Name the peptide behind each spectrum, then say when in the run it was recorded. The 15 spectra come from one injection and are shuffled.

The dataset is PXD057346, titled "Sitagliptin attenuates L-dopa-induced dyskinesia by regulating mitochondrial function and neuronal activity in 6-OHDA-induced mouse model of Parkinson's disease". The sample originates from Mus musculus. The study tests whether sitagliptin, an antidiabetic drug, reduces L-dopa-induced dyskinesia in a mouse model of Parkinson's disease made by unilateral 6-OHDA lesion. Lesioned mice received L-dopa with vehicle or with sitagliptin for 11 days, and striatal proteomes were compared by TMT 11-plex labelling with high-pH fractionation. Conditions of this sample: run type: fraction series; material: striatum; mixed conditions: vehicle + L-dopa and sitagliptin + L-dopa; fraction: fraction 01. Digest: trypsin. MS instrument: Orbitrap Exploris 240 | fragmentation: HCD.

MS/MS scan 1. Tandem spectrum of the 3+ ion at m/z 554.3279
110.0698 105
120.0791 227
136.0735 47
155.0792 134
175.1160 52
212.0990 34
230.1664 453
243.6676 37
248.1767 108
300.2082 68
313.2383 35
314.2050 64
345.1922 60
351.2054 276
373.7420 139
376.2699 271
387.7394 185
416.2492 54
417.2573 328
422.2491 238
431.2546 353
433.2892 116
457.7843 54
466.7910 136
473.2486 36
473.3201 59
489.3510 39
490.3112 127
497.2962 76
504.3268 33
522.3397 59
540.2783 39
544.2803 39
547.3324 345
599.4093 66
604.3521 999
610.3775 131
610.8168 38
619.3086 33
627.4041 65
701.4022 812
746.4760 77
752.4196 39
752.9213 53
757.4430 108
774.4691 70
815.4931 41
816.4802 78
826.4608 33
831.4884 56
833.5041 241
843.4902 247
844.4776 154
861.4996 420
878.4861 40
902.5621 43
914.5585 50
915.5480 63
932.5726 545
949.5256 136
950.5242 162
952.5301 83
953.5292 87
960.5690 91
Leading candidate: [TMT6plex]-RGALFSVPGGGGK[TMT6plex] [almost certain]
Annotation:
  376.27 y1
  433.29 y2
  490.31 y3
  547.33 y4
  604.35 y5
  701.40 y6
  351.21 y6++
  627.40 b4
  314.21 b4++
  774.47 b5
  387.74 b5++
  861.50 b6
  431.25 b6++
  960.57 b7
  497.30 b3-NH3
  610.38 b4-NH3
  757.44 b5-NH3
  843.49 b6-H2O
  844.48 b6-NH3
  422.25 b6-H2O++
  599.41 a4
  746.48 a5
  833.50 a6
  932.57 a7
  155.08 int. PG
  212.10 int. PGG
  120.08 imm F
  230.17 intact tag
Recorded at 47.7 min

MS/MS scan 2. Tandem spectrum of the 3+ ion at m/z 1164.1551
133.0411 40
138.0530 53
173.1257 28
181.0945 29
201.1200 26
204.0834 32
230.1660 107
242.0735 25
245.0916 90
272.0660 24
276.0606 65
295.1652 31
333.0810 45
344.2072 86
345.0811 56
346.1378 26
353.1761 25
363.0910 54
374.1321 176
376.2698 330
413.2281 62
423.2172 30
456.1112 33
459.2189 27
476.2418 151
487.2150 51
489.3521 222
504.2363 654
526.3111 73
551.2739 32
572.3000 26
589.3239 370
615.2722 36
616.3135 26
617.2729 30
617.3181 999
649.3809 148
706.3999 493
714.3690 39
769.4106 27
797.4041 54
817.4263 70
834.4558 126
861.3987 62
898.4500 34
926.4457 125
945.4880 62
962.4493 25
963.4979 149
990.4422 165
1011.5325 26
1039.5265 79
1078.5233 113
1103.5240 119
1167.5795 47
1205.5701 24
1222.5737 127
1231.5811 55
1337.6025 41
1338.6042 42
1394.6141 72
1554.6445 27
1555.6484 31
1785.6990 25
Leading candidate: [TMT6plex]-NC[Carbamidomethyl]IPM[Oxidation]ELQC[Carbamidomethyl]DSLDDC[Carbamidomethyl]GDGSDEQGC[Carbamidomethyl]LK[TMT6plex] [almost certain]
Annotation:
  376.27 y1
  489.35 y2
  649.38 y3
  706.40 y4
  834.46 y5
  963.50 y6
  1078.52 y7
  1222.57 y9
  1337.60 y10
  1394.61 y11
  1554.64 y12
  344.21 b1
  504.24 b2
  617.32 b3
  714.37 b4
  861.40 b5
  990.44 b6
  1103.52 b7
  1231.58 b8
  817.43 y5-NH3
  945.49 y6-H2O
  797.40 b5-CH4SO
  926.45 b6-CH4SO
  1039.53 b7-CH4SO
  1167.58 b8-CH4SO
  476.24 a2
  589.32 a3
  962.45 a6
  173.13 int. SL-CO
  201.12 int. SL
  245.09 int. PM[Oxidation]
  276.06 int. C[Carbamidomethyl]D
  333.08 int. DC[Carbamidomethyl]G
  345.08 int. C[Carbamidomethyl]DS-H2O
  363.09 int. C[Carbamidomethyl]DS
  374.13 int. PM[Oxidation]E
  487.22 int. IPM[Oxidation]E
  615.27 int. PM[Oxidation]ELQ
  133.04 imm C(cam)
  230.17 intact tag
  1338.60 y10 isotope
  1555.65 y12 isotope
Recorded at 73.6 min

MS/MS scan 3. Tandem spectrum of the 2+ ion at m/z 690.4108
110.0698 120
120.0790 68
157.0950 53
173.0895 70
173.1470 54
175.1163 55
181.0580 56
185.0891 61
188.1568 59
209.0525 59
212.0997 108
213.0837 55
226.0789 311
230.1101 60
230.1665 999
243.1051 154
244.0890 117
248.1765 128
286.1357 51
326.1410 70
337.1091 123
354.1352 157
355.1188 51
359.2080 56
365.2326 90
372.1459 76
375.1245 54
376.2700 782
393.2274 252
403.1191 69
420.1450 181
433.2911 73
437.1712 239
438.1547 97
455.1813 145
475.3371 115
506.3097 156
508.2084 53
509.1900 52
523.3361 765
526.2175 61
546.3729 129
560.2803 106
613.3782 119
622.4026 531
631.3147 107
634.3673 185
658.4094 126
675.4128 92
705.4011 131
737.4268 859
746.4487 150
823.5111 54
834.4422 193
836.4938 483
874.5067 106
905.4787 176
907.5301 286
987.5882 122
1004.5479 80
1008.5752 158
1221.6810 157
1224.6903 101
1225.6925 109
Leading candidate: [TMT6plex]-YLQAEAVK[TMT6plex] [almost certain]
Annotation:
  376.27 y1
  475.34 y2
  546.37 y3
  675.41 y4
  746.45 y5
  874.51 y6
  987.59 y7
  393.23 b1
  506.31 b2
  634.37 b3
  705.40 b4
  834.44 b5
  905.48 b6
  1004.55 b7
  365.23 a1
  230.17 intact tag
Recorded at 50.1 min

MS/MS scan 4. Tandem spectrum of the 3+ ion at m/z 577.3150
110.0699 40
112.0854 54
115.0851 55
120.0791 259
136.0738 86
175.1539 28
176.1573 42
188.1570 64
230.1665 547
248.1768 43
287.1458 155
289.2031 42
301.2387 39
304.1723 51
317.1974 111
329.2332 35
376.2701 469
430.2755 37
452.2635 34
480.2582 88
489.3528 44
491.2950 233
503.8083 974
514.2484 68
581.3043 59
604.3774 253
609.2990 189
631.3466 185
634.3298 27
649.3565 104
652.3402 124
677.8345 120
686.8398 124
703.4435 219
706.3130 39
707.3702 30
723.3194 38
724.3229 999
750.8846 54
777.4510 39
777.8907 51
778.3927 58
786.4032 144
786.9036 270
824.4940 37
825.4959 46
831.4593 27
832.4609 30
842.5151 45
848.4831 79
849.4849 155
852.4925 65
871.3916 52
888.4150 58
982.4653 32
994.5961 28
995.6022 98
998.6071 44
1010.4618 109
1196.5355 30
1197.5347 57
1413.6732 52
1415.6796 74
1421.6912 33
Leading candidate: [TMT6plex]-SYEDFRVLDK[TMT6plex] [almost certain]
Annotation:
  376.27 y1
  491.30 y2
  604.38 y3
  703.44 y4
  430.28 y5++
  503.81 y6++
  707.37 y9++
  317.20 b1
  480.26 b2
  609.30 b3
  724.32 b4
  871.39 b5
  514.25 b6++
  677.83 b9++
  842.52 y5-NH3
  706.31 b4-H2O
  1010.46 b6-NH3
  289.20 a1
  452.26 a2
  581.30 a3
  304.17 int. FR
  112.09 imm R-NH3
  120.08 imm F
  136.07 imm Y
  230.17 intact tag
Recorded at 60.8 min

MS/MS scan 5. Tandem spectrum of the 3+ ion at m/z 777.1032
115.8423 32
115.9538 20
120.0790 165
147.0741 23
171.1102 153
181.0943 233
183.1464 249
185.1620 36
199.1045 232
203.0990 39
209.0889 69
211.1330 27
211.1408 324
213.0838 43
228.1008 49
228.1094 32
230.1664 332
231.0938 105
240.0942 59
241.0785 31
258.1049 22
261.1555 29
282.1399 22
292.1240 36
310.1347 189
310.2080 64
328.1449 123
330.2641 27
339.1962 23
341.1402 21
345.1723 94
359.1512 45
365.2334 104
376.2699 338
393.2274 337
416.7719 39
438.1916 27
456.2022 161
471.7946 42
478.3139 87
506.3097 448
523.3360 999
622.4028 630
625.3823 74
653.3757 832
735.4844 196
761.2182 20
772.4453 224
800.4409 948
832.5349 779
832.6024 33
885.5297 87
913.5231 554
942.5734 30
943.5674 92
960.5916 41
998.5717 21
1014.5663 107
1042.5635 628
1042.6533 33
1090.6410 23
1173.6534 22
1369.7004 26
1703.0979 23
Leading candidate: [TMT6plex]-YIFFLEPTEQPLVFK[TMT6plex] [almost certain]
Annotation:
  376.27 y1
  523.34 y2
  622.40 y3
  735.48 y4
  832.53 y5
  416.77 y5++
  960.59 y6
  393.23 b1
  506.31 b2
  653.38 b3
  800.44 b4
  913.52 b5
  1042.56 b6
  1369.70 b9
  943.57 y6-NH3
  1173.65 y8-NH3
  365.23 a1
  478.31 a2
  625.38 a3
  772.45 a4
  885.53 a5
  1014.57 a6
  171.11 int. PT-CO
  181.09 int. PT-H2O
  183.15 int. PL-CO
  199.10 int. PT
  203.10 int. TE-CO
  211.14 int. PL
  213.08 int. TE-H2O
  231.09 int. TE
  240.09 int. EQ-H2O
  258.10 int. EQ
  261.16 int. IF
  310.13 int. EPT-H2O
  310.21 int. PLV
  328.14 int. EPT
  339.20 int. QPL
  341.14 int. TEQ-H2O
  359.15 int. TEQ
  456.20 int. PTEQ
  120.08 imm F
  230.17 intact tag
Recorded at 119.7 min

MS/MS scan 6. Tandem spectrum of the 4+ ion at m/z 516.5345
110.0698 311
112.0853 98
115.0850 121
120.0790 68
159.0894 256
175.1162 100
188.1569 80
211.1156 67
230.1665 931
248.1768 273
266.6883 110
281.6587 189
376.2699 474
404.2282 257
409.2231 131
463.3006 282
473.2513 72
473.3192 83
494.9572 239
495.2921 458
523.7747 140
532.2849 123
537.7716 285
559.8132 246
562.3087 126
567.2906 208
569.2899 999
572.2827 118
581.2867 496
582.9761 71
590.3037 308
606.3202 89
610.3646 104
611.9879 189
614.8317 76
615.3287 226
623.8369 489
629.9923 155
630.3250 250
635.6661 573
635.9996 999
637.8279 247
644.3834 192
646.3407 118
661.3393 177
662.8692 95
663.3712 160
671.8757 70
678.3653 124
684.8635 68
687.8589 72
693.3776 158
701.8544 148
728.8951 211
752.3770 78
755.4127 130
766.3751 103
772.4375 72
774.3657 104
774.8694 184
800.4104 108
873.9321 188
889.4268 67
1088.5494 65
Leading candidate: [TMT6plex]-SSWARQESLQERK[TMT6plex] [almost certain]
Annotation:
  376.27 y1
  266.69 y2++
  495.29 y6++
  559.81 y7++
  623.84 y8++
  582.98 y12+++
  404.23 b2
  590.30 b3
  661.34 b4
  409.22 b5++
  473.25 b6++
  537.77 b7++
  581.29 b8++
  637.83 b9++
  701.85 b10++
  766.38 b11++
  644.38 y3-NH3
  772.44 y4-NH3
  614.83 y8-H2O++
  615.33 y8-NH3++
  693.38 y9-NH3++
  728.90 y10-NH3++
  800.41 b5-NH3
  572.28 b8-H2O++
  562.31 a3
  112.09 imm R-NH3
  159.09 imm W
  230.17 intact tag
Recorded at 26.4 min

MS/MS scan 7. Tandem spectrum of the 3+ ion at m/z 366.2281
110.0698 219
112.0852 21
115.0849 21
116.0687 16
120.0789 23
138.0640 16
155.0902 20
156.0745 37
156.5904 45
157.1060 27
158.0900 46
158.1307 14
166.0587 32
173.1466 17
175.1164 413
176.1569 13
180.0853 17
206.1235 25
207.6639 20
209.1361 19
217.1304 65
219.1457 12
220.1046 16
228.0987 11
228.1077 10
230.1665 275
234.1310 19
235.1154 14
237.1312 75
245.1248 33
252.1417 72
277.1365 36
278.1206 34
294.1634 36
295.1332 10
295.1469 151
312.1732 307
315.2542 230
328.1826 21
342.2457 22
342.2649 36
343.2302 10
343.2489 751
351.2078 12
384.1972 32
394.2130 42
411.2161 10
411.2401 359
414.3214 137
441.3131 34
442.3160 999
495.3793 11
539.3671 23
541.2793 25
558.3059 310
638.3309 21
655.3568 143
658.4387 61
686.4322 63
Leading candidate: [TMT6plex]-LVPFVHR [almost certain]
Annotation:
  175.12 y1
  312.17 y2
  156.59 y2++
  411.24 y3
  206.12 y3++
  558.31 y4
  655.36 y5
  328.18 y5++
  343.25 b1
  442.32 b2
  539.37 b3
  686.43 b4
  157.11 y1-H2O
  158.09 y1-NH3
  294.16 y2-H2O
  295.15 y2-NH3
  394.21 y3-NH3
  541.28 y4-NH3
  638.33 y5-NH3
  315.25 a1
  414.32 a2
  658.44 a4
  209.14 int. VH-CO
  217.13 int. PF-CO
  237.13 int. VH
  245.12 int. PF
  384.20 int. FVH
  110.07 imm H
  112.09 imm R-NH3
  120.08 imm F
  230.17 intact tag
Recorded at 48.0 min

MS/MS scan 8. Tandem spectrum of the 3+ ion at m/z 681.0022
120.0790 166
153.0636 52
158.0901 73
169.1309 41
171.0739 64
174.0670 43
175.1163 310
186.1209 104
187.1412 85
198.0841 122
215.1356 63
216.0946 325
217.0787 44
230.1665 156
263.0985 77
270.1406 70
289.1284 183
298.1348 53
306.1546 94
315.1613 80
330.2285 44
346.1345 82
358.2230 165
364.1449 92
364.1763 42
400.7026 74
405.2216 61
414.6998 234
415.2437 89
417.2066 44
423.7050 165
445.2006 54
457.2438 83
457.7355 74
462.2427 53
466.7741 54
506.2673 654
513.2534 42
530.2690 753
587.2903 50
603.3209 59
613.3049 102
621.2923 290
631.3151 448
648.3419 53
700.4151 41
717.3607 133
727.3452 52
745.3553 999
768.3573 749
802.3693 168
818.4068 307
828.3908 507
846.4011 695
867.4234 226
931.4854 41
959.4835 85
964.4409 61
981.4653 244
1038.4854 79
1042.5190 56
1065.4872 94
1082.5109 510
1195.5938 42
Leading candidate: [TMT6plex]-QGDTNTITNVFDTVMR [almost certain]
Annotation:
  175.12 y1
  306.15 y2
  405.22 y3
  506.27 y4
  621.29 y5
  768.36 y6
  867.42 y7
  981.47 y8
  1082.51 y9
  1195.59 y10
  358.22 b1
  415.24 b2
  530.27 b3
  631.32 b4
  745.36 b5
  846.40 b6
  959.48 b7
  158.09 y1-NH3
  289.13 y2-NH3
  964.44 y8-NH3
  1065.49 y9-NH3
  613.30 b4-H2O
  727.35 b5-H2O
  828.39 b6-H2O
  1042.52 b8-H2O
  330.23 a1
  603.32 a4
  717.36 a5
  818.41 a6
  931.49 a7
  187.14 int. TI-CO
  198.08 int. TN-H2O
  215.14 int. TI
  216.09 int. TN
  217.08 int. DT
  263.10 int. FD
  315.16 int. TNV
  346.13 int. FDT-H2O
  364.14 int. FDT
  120.08 imm F
  230.17 intact tag
Recorded at 91.5 min

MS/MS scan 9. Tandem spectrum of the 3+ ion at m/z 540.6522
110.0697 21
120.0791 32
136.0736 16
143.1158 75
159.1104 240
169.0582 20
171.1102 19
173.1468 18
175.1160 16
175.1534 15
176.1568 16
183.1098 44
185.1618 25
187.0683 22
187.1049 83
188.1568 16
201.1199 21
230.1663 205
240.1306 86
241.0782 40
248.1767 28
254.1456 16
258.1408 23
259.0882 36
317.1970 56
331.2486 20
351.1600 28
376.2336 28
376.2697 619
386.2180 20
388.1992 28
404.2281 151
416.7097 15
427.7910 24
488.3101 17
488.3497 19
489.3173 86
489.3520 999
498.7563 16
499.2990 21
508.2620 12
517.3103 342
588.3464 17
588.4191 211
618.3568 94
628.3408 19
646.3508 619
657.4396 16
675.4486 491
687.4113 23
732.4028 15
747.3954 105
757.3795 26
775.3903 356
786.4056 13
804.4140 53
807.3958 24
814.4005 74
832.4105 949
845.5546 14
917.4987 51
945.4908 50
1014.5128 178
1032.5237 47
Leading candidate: [TMT6plex]-SSLEEGISVLK[TMT6plex] [almost certain]
Annotation:
  376.27 y1
  489.35 y2
  588.42 y3
  675.45 y4
  845.55 y6
  317.20 b1
  404.23 b2
  517.31 b3
  646.35 b4
  775.39 b5
  832.41 b6
  945.49 b7
  1032.52 b8
  657.44 y4-H2O
  386.22 b2-H2O
  499.30 b3-H2O
  628.34 b4-H2O
  757.38 b5-H2O
  814.40 b6-H2O
  1014.51 b8-H2O
  376.23 a2
  489.32 a3
  618.36 a4
  747.40 a5
  804.41 a6
  917.50 a7
  143.12 int. GI-CO
  159.11 int. SV-CO
  169.06 int. EG-H2O
  171.11 int. GI
  183.11 int. SL-H2O
  187.07 int. EG
  187.10 int. SV
  201.12 int. SL
  240.13 int. GIS-H2O
  241.08 int. EE-H2O
  258.14 int. GIS
  259.09 int. EE
  230.17 intact tag
Recorded at 73.4 min

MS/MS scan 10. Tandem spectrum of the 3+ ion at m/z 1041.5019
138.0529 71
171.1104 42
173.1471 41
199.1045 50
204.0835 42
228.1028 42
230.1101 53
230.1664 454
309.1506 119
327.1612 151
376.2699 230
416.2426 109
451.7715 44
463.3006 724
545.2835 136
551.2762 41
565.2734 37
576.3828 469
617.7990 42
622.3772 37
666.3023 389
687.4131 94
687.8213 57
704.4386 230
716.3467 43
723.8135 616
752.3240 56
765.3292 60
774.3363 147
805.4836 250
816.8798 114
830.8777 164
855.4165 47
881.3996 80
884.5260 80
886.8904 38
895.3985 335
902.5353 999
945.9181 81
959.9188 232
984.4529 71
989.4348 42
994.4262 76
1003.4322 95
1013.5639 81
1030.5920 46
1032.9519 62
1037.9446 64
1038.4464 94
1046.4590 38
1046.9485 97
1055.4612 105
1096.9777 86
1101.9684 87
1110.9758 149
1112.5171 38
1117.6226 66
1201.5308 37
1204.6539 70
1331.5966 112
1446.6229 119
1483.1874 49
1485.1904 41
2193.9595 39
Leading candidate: [TMT6plex]-WEGNREQSDDTLEESSQPTQISK[TMT6plex] [almost certain]
Annotation:
  376.27 y1
  463.30 y2
  576.38 y3
  704.44 y4
  805.48 y5
  902.54 y6
  451.77 y6++
  1030.59 y7
  1117.62 y8
  1204.65 y9
  416.24 b1
  545.28 b2
  716.35 b4
  565.27 b7++
  1331.60 b9
  666.30 b9++
  1446.62 b10
  723.81 b10++
  774.34 b11++
  830.88 b12++
  895.40 b13++
  959.92 b14++
  1003.43 b15++
  1046.95 b16++
  1110.98 b17++
  687.41 y4-NH3
  884.53 y6-H2O
  1013.56 y7-NH3
  855.42 b5-NH3
  984.45 b6-NH3
  1112.52 b7-NH3
  765.33 b11-H2O++
  886.89 b13-NH3++
  994.43 b15-H2O++
  1037.94 b16-H2O++
  1101.97 b17-H2O++
  171.11 int. PT-CO
  199.10 int. PT
  230.11 int. TQ
  309.15 int. QPT-H2O
  327.16 int. QPT
  230.17 intact tag
  1038.45 b16-H2O++ isotope
Recorded at 52.2 min

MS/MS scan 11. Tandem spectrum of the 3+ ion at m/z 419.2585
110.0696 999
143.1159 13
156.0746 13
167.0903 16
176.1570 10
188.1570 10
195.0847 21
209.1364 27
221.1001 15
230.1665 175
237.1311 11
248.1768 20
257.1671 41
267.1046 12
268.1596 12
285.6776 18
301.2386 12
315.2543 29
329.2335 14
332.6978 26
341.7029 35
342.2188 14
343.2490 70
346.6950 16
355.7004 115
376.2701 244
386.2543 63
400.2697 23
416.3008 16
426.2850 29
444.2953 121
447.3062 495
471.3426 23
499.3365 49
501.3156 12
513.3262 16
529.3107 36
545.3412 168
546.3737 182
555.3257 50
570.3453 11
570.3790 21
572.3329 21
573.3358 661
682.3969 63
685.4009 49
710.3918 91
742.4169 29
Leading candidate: [TMT6plex]-LTEHVAK[TMT6plex] [almost certain]
Annotation:
  376.27 y1
  447.31 y2
  546.37 y3
  342.22 y4++
  343.25 b1
  444.30 b2
  573.34 b3
  710.39 b4
  355.70 b4++
  426.29 b2-H2O
  555.33 b3-H2O
  346.70 b4-H2O++
  315.25 a1
  416.30 a2
  545.34 a3
  682.40 a4
  209.14 int. HV-CO
  237.13 int. HV
  267.10 int. EH
  110.07 imm H
  230.17 intact tag
Probable second peptide in the scan: [TMT6plex]-VGIADGHK[TMT6plex], 3+, precursor 418.92. Ions: b2 386.25, b3 499.34, y2 513.33, y3 570.35, b5 685.40, b6 742.42
Recorded at 28.0 min

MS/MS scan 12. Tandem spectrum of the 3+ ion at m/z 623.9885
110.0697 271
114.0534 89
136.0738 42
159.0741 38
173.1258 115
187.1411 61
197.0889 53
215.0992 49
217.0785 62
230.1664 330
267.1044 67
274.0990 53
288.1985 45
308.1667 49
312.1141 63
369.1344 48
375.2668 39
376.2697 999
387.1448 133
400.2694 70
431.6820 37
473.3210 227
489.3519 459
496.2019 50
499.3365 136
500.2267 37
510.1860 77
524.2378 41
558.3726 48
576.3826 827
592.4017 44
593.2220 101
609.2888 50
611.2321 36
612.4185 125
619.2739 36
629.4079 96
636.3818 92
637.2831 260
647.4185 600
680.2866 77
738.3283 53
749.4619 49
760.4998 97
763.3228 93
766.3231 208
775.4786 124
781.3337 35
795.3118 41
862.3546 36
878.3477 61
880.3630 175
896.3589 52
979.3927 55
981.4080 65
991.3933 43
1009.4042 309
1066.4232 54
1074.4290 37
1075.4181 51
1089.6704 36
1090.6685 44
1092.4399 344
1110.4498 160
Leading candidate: [Acetyl]-ATDGLHENETLASLK[TMT6plex] [almost certain]
Annotation:
  376.27 y1
  489.35 y2
  576.38 y3
  647.42 y4
  760.50 y5
  114.05 b1
  215.10 b2
  387.14 b4
  500.23 b5
  637.28 b6
  766.32 b7
  880.36 b8
  1009.40 b9
  1110.45 b10
  558.37 y3-H2O
  629.41 y4-H2O
  197.09 b2-H2O
  312.11 b3-H2O
  369.13 b4-H2O
  619.27 b6-H2O
  862.35 b8-H2O
  431.68 b8-H2O++
  991.39 b9-H2O
  496.20 b9-H2O++
  1092.44 b10-H2O
  609.29 a6
  738.33 a7
  981.41 a9
  159.07 int. AS
  217.08 int. TD
  267.10 int. HE
  274.10 int. TDG
  308.17 int. GLH
  510.19 int. HENE
  110.07 imm H
  230.17 intact tag
Probable second peptide in the scan: [TMT6plex]-GLVIYPK[TMT6plex], 2+, precursor 624.40. Ions: b2 400.27, y2 473.32, b3 499.34, b4 612.42, y3 636.38, y4 749.46, b5 775.48
Recorded at 64.9 min

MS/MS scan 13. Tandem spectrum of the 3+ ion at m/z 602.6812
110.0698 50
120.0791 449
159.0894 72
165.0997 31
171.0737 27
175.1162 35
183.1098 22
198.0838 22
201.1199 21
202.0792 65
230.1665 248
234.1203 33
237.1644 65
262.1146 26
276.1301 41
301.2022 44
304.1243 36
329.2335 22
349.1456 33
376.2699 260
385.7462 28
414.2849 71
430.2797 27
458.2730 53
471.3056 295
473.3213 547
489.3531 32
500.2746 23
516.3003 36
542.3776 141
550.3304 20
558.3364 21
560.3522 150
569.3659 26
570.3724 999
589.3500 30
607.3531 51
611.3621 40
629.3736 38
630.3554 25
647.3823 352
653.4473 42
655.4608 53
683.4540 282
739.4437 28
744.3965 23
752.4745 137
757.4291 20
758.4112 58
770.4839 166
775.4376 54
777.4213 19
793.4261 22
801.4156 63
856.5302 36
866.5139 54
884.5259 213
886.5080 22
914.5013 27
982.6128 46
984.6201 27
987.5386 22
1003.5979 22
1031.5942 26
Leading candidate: [TMT6plex]-ALGVISNFQSSPK[TMT6plex] [almost certain]
Annotation:
  376.27 y1
  473.32 y2
  237.16 y2++
  560.35 y3
  647.38 y4
  775.44 y5
  301.20 b1
  414.28 b2
  471.31 b3
  570.37 b4
  683.45 b5
  770.48 b6
  884.53 b7
  1031.59 b8
  629.37 y4-H2O
  630.36 y4-NH3
  757.43 y5-H2O
  758.41 y5-NH3
  752.47 b6-H2O
  866.51 b7-H2O
  542.38 a4
  655.46 a5
  856.53 a7
  1003.60 a8
  183.11 int. IS-H2O
  201.12 int. IS
  202.08 int. SN
  234.12 int. NF-CO
  262.11 int. NF
  276.13 int. FQ
  349.15 int. SNF
  120.08 imm F
  230.17 intact tag
Recorded at 73.1 min

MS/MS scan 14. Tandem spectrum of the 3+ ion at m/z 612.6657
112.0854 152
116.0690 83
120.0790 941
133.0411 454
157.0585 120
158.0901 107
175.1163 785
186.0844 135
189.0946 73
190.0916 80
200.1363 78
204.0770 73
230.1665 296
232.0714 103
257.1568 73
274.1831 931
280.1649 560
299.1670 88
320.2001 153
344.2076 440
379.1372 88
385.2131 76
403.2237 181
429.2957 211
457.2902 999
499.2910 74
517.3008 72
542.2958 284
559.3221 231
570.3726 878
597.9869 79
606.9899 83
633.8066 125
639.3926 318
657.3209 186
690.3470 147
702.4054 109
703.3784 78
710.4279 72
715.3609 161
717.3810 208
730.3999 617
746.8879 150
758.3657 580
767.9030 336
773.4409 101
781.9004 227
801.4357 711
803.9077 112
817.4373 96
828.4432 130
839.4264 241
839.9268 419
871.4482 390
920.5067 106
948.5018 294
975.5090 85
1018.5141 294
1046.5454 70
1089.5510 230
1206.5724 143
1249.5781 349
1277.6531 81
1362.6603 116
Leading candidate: [TMT6plex]-NLIC[Carbamidomethyl]AFLTDREVR [almost certain]
Annotation:
  175.12 y1
  274.18 y2
  403.22 y3
  559.32 y4
  280.16 y4++
  633.81 y10++
  690.35 y11++
  746.89 y12++
  344.21 b1
  457.29 b2
  570.37 b3
  730.40 b4
  801.44 b5
  948.50 b6
  1277.65 b9
  717.38 b10++
  781.90 b11++
  158.09 y1-NH3
  257.16 y2-NH3
  385.21 y3-H2O
  542.30 y4-NH3
  657.32 y5-NH3
  758.37 y6-NH3
  871.45 y7-NH3
  1018.51 y8-NH3
  1089.55 y9-NH3
  1249.58 y10-NH3
  1362.66 y11-NH3
  429.30 a2
  702.41 a4
  773.44 a5
  920.51 a6
  606.99 precursor-NH3+++
  204.08 int. C[Carbamidomethyl]A-CO
  232.07 int. C[Carbamidomethyl]A
  379.14 int. C[Carbamidomethyl]AF
  112.09 imm R-NH3
  120.08 imm F
  133.04 imm C(cam)
  230.17 intact tag
Recorded at 77.8 min

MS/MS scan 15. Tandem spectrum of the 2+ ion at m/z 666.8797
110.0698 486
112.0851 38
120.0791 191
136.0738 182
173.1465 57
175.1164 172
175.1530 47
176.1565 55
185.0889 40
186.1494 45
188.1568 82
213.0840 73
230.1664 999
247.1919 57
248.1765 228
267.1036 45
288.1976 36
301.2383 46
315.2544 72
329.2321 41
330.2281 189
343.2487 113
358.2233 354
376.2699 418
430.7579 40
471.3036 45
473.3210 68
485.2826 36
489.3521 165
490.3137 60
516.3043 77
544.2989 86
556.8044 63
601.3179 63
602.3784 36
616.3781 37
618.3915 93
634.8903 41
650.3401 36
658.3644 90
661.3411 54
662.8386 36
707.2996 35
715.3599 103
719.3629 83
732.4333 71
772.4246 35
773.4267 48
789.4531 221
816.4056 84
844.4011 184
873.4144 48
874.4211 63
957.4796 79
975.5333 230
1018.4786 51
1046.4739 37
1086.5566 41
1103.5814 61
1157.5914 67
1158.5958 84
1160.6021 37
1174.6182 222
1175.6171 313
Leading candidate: [TMT6plex]-QWGNELK[TMT6plex] [almost certain]
Annotation:
  376.27 y1
  489.35 y2
  618.39 y3
  732.43 y4
  789.45 y5
  975.53 y6
  358.22 b1
  544.30 b2
  601.32 b3
  715.36 b4
  844.40 b5
  957.48 b6
  772.42 y5-NH3
  330.23 a1
  516.30 a2
  816.41 a5
  658.36 precursor-NH3++
  230.17 intact tag
Recorded at 49.6 min